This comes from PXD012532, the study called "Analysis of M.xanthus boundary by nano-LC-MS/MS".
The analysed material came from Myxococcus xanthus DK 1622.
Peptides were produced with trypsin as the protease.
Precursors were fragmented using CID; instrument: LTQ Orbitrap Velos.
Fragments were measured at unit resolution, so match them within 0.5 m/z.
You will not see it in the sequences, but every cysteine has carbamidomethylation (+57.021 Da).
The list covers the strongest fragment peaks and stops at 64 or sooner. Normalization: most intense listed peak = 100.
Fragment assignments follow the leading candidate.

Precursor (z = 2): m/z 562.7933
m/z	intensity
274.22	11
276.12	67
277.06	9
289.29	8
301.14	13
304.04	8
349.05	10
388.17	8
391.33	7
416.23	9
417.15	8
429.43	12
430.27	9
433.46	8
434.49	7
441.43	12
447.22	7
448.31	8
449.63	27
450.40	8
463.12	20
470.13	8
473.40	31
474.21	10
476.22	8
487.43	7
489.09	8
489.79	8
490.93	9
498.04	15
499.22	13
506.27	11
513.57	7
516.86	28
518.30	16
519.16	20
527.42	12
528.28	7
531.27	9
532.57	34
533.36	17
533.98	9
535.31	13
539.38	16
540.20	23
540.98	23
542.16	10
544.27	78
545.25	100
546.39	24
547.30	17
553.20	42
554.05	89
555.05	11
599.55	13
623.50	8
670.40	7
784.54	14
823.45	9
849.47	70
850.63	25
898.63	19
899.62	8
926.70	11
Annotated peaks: 276.12 y(2) +TR | 391.33 y(3) +D | 599.55 y(5) +HA | 670.40 y(6) +A | 784.54 y(8) +GG | 898.63 y(9) +N | 849.47 b(9) | 554.05 parent-H2O++ | 850.63 b(9) M+1 | 899.62 y(9) M+1
Possible identities:
1) ILNGGAHADTR [near certain]
Monoisotopic mass: 1123.5734 Da
Precursor error: -1.2 ppm
Share of listed intensity explained: 27%
Bonds covered: 6 of 10
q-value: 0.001
Source protein: Enolase (eno, Q1D401)
Position in protein: 149-159
Protein's organism: Myxococcus xanthus
Precursor neutral mass: 1123.572 Da
Cleavage: one end was not made by the enzyme